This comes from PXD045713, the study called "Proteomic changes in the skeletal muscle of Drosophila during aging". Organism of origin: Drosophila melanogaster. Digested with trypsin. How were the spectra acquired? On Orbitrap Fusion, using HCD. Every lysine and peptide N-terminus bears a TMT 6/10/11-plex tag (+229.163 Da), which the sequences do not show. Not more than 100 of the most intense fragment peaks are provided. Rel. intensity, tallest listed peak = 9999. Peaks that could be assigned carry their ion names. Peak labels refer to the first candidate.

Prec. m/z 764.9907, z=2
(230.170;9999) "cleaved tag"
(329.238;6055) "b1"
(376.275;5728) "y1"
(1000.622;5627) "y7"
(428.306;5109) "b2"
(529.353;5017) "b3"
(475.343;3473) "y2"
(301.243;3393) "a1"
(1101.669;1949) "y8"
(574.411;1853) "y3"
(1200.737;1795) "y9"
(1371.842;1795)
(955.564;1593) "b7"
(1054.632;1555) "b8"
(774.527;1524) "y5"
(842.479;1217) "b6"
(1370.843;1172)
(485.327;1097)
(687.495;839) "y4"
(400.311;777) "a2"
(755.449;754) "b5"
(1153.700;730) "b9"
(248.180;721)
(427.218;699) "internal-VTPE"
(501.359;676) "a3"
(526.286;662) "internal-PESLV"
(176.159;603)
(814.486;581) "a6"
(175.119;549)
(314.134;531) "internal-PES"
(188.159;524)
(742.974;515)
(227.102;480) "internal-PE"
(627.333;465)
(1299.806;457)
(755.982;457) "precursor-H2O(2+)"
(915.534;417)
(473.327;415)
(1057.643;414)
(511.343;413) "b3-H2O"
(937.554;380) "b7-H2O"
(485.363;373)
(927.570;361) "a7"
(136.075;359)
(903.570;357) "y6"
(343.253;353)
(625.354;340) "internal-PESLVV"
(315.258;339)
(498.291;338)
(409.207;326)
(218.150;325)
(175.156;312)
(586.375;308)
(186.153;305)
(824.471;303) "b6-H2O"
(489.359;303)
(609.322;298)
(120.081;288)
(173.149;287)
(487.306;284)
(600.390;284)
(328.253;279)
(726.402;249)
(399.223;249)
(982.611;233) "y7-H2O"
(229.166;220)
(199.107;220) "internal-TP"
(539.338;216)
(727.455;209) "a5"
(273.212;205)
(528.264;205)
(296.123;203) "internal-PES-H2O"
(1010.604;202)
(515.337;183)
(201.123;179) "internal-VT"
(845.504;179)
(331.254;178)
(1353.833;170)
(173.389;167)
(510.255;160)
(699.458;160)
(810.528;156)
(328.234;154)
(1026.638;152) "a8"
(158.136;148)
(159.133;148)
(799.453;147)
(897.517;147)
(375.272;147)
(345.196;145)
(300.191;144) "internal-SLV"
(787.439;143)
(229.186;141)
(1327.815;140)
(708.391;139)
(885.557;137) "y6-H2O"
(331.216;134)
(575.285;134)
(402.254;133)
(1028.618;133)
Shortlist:
#1 VVTPESLVVK (prob. 0.99)
PTMs: only the fixed ones | Chemical formula: C65[13C]8H127N13[15N]2O19 | Calculated monoisotopic mass: 1527.9642 Da | Precursor mass error: +1.7 ppm | Cleavages seen: 9 of 9 | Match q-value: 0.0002 | Protein: RE24176p (Dmel\CG2201, Q8IMF4) | Position in protein: 67-76 | Measured neutral mass: 1527.967 Da | Stretches of unproven order: none